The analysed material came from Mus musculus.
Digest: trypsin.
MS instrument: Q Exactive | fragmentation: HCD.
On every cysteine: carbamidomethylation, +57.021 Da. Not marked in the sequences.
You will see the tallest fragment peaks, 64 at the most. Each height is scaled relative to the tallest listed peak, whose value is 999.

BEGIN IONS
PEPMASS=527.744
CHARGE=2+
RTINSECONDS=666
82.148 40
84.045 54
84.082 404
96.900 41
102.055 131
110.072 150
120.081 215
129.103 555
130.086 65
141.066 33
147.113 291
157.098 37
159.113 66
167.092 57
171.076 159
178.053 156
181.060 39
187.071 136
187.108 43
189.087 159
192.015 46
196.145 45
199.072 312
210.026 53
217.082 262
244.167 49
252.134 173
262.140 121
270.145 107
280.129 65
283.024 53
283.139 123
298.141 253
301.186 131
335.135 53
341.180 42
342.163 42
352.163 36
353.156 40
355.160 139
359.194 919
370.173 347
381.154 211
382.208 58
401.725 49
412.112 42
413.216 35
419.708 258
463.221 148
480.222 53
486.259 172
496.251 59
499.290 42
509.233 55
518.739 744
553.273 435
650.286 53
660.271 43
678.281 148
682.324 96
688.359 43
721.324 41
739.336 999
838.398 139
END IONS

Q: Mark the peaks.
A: 84.045 = imm E-H2O, 84.082 = imm K-NH3, 102.055 = a1, 110.072 = imm H, 129.103 = y1-H2O, 130.086 = y1-NH3, 147.113 = y1, 157.098 = internal VG, 159.113 = internal SV-CO, 187.071 = internal GE, 187.108 = internal SV, 189.087 = a2, 199.072 = b2-H2O, 217.082 = b2, 262.140 = y2, 298.141 = b3-H2O, 341.180 = y3-H2O, 342.163 = y3-NH3, 355.160 = b4-H2O, 359.194 = y3, 370.173 = y7(2+), 381.154 = internal GEGH, 419.708 = y8(2+), 463.221 = y9(2+), 496.251 = y4, 518.739 = p-H2O(2+), 553.273 = y5, 678.281 = b7-H2O, 682.324 = y6, 721.324 = y7-H2O, 739.336 = y7, 838.398 = y8

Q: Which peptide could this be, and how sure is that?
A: ESVGEGHPDK
Confidence: almost certain
Other candidates: nothing close

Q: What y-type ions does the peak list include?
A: y1, y2, y3, y4, y5, y6, y7, y8 and y9.